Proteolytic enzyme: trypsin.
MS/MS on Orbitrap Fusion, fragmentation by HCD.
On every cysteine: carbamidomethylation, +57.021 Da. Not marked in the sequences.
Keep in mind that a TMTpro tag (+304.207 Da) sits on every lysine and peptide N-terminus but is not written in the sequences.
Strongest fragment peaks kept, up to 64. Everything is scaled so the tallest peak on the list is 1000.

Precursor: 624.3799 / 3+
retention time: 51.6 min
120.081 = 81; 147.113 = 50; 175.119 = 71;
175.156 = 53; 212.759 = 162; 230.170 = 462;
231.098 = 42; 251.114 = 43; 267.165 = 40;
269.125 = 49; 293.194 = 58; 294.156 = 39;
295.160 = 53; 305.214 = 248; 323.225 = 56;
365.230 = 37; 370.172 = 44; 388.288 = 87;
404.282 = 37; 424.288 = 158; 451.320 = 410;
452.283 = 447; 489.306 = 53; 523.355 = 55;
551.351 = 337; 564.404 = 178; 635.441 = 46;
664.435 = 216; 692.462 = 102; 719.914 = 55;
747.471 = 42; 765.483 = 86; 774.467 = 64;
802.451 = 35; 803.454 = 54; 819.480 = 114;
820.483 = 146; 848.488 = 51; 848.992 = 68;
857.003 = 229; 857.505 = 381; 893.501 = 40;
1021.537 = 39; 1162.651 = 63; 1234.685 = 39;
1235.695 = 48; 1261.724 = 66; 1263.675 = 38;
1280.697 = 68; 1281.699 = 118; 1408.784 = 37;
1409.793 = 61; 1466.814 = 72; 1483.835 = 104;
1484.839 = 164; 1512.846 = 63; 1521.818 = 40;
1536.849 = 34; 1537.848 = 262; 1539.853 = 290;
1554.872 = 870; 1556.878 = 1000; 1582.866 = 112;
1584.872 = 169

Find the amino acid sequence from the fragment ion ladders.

For precursor m/z 624.3799 and charge 3+: neutral mass 1870.118 Da.

Start at 19.018 (water plus a proton) and follow the y series from the C-terminus:
y1 451.320: +432.302 = K(+304.21)
y2 564.404: +113.084 = L/I
y3 635.441: +71.037 = A
y4 692.462: +57.021 = G
MH+ - last y ion: 1178.66 = a gap, left open

b-ion ladder, read starting at the N-terminus, from a single proton (1.007):
b1 452.283: +451.276 = F with the terminal +304.21
b2 551.351: +99.068 = V
b3 664.435: +113.084 = L/I
b4 765.483: +101.048 = T

b 765.483 plus y 692.462 differs from the neutral mass plus two protons by 414.19 = a gap, left open

Combined: FVLT[414.19]GALK. These steps give only the mass of each gap. L = Leu or Ile.

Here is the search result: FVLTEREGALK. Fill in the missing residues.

Gap 414.19 -> ERE (414.186)
Calculated mass 1870.117 Da; observed 1870.118 Da.

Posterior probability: 0.99
What each peak is:
m/z 451.320: y1
m/z 564.404: y2
m/z 635.441: y3
m/z 692.462: y4
m/z 489.306: y6^2
m/z 452.283: b1
m/z 551.351: b2
m/z 664.435: b3
m/z 765.483: b4
m/z 747.471: b4-18
m/z 1162.651: b7-17
m/z 424.288: a1
m/z 523.355: a2
m/z 120.081: imm(F)
m/z 305.214: intact tag